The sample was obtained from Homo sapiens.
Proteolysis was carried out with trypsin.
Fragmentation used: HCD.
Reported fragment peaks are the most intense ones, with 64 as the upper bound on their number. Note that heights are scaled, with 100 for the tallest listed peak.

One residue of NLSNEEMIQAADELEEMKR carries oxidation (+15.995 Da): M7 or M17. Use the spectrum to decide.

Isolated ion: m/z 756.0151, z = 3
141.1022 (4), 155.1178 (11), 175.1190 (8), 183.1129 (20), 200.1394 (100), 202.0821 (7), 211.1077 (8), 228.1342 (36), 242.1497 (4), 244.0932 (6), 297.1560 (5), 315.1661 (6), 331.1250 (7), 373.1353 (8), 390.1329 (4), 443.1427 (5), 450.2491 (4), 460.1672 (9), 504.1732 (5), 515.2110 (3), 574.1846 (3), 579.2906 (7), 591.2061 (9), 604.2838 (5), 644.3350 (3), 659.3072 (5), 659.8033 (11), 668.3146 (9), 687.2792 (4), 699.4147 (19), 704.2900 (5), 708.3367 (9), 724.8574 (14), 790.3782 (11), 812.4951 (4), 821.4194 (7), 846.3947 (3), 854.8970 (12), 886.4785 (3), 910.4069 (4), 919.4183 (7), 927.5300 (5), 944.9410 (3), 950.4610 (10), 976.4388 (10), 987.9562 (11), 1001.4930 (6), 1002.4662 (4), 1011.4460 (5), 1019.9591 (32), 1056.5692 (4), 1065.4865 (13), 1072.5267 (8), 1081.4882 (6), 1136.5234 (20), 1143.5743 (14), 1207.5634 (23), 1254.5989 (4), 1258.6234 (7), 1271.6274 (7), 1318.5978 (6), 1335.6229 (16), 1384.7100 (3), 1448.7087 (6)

The site is M17: NLSNEEMIQAADELEEM(+15.99)KR. The assignment to M17 agrees with y9 at 1136.5234, y10 at 1207.5634 and y11 at 1335.6229, while the assignment to M7 does not.

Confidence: 99%
Fragment ions:
mz,ion
175.1190,y1
200.1394,a2
202.0821,SN internal
211.1077,b2-NH3
228.1342,b2
242.1497,IQ internal
244.0932,NE internal
297.1560,b3-H2O
315.1661,b3
331.1250,SNE internal
373.1353,NEE internal
390.1329,EEM internal
450.2491,y3
460.1672,SNEE internal
504.1732,NEEM internal
579.2906,y4
604.2838,y10^2+
644.3350,y5-CH4SO
659.3072,y11-H2O^2+
659.8033,y11-NH3^2+
668.3146,y11^2+
708.3367,y5
724.8574,y12^2+
790.3782,y13^2+
821.4194,y6
854.8970,y14^2+
910.4069,y15-H2O^2+
919.4183,y15^2+
950.4610,y7
976.4388,y16^2+
987.9562,y17-CH4SO^2+
1001.4930,y8-CH4SO
1011.4460,y17-NH3^2+
1019.9591,y17^2+
1065.4865,y8
1072.5267,y9-CH4SO
1136.5234,y9
1207.5634,y10
1271.6274,y11-CH4SO
1318.5978,y11-NH3
1335.6229,y11
1384.7100,y12-CH4SO
1448.7087,y12